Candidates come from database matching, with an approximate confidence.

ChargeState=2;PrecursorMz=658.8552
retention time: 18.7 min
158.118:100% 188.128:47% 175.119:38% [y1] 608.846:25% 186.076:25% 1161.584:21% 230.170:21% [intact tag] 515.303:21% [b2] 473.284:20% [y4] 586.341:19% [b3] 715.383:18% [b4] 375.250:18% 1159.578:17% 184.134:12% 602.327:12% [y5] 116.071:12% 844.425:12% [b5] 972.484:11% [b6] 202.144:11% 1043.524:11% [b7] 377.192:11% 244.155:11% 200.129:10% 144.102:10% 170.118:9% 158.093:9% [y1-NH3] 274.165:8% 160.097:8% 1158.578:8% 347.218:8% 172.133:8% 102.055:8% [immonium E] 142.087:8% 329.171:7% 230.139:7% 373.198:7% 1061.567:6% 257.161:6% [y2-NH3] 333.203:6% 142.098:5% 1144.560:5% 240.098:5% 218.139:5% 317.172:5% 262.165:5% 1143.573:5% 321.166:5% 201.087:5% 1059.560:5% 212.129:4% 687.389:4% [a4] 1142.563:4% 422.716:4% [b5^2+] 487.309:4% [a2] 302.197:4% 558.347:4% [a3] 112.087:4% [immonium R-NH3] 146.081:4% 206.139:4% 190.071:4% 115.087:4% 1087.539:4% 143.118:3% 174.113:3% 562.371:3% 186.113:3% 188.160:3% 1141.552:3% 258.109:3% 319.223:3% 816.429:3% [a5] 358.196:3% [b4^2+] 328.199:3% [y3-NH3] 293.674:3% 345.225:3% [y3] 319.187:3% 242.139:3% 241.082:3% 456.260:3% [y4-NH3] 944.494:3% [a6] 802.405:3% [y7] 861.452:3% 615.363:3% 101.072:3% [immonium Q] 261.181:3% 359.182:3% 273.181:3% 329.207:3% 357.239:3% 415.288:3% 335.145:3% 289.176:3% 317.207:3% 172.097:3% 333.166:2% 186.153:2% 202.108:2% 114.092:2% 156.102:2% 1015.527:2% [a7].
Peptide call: [+229.1629]-GK[+100.0160]AEEQAVR (confidence 0.90)
PTMs: a TMT 6/10/11-plex tag on the N-terminus and succinylation on K2 | Chemical formula: C52[13C]4H94N15[15N]O20 | Theoretical neutral mass: 1315.6935 Da | Error: +1.8 ppm | Taxon: Mus musculus | Precursor neutral mass: 1315.696 Da | Order taken from the database: G1-K2

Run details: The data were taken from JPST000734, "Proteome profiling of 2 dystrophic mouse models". The sample comes from Mus musculus. Recorded for this sample: strain: C57BL/6 background; material: tibialis anterior muscle; health: mixed: healthy and Duchenne muscular dystrophy models; time: 80 weeks of age; multiplexed genotypes: wild type, mdx, mdx52 (3 mice each); fraction: IEF fraction 32. The protease here was trypsin. Data were collected with HCD fragmentation on Q Exactive.